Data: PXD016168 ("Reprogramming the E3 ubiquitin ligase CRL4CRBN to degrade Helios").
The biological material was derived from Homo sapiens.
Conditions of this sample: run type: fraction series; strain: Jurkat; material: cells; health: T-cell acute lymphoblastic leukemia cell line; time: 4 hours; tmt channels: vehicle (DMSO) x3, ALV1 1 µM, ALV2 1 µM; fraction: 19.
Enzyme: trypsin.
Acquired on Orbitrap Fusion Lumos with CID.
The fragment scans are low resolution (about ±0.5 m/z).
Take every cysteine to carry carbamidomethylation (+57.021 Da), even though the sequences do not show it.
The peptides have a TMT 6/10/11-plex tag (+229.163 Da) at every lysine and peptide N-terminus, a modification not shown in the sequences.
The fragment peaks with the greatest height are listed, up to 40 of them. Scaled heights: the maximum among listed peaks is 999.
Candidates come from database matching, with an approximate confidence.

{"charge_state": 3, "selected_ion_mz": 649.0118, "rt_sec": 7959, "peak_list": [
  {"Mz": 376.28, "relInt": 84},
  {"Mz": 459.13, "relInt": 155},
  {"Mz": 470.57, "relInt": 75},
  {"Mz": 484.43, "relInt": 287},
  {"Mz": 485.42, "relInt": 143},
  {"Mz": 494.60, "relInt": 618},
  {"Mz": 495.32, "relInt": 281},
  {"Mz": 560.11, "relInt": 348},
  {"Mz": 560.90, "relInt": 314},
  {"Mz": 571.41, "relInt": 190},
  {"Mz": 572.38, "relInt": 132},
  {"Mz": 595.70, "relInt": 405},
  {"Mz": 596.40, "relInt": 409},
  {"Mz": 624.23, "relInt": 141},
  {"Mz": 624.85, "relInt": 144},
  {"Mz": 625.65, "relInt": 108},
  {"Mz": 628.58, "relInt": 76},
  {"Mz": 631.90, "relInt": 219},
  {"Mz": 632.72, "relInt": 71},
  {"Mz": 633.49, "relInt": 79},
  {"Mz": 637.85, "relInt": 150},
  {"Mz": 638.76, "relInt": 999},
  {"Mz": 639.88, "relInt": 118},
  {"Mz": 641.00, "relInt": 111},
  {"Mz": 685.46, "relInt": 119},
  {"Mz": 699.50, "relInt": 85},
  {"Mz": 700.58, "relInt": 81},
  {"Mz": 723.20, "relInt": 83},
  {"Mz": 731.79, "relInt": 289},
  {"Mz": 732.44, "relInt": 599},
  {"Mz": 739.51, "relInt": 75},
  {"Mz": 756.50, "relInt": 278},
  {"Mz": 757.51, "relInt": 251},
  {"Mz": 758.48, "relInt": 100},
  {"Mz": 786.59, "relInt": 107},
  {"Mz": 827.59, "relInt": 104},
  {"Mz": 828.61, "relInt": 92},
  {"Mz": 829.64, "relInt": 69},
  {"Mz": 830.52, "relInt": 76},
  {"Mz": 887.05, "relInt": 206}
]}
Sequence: AAAVDAGMAMAGQSPVLR [0.90]
Modifications: only the fixed ones
Formula: C79[13C]4H142N23[15N]O25S2
Mass error: +0.6 ppm
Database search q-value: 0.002
Residues whose order the peaks leave open: A1-A9, P15-R18
Matched peaks:
484.43: y4
494.60: b9++
560.11: b10++
571.41: y5
595.70: b11++
624.23: b12++
699.50: y6
731.79: b14++
739.51: y7-NH3
756.50: y7
827.59: y8